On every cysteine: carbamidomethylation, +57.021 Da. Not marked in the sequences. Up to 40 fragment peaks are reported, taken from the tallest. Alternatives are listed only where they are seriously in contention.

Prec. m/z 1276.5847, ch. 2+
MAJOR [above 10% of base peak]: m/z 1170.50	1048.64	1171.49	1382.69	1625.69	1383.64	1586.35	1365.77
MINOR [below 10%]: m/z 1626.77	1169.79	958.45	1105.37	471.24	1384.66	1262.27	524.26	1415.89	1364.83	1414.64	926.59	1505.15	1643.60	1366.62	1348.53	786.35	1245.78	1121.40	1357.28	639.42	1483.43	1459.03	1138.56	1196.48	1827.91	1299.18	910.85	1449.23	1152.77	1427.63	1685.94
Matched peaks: y4 (524.26); y5 (639.42); y6 (786.35); y8 (958.45); y10 (1170.50); y12 (1414.64); y14 (1625.69); y16 (1827.91); y19²⁺ (1048.64); y20²⁺ (1105.37); y21²⁺ (1169.79); b11 (1138.56); b13 (1382.69); b11-NH3 (1121.40); b13-NH3 (1365.77); y10 13C (1171.49); b13-NH3 13C (1366.62); b13 13C (1383.64); y14 13C (1626.77)
Potential peptides:
1. TLEIPGNSDPNMIPDGDFN[+0.9840]SYVR - 40%

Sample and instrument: This sample is of Homo sapiens origin. Plasma immunodepleted of 14 abundant proteins (MARS-14), acetone precipitated, S-Trap trypsin digestion; nanoLC (125 min gradient, C18) on Orbitrap Elite, label-free quantification with MaxQuant. Recorded for this sample: material: blood plasma, immunodepleted of 14 abundant proteins. Proteins were proteolysed with trypsin. MS/MS on LTQ Orbitrap Elite, fragmentation by CID. Fragment masses are of low resolution, good to about 0.5 m/z.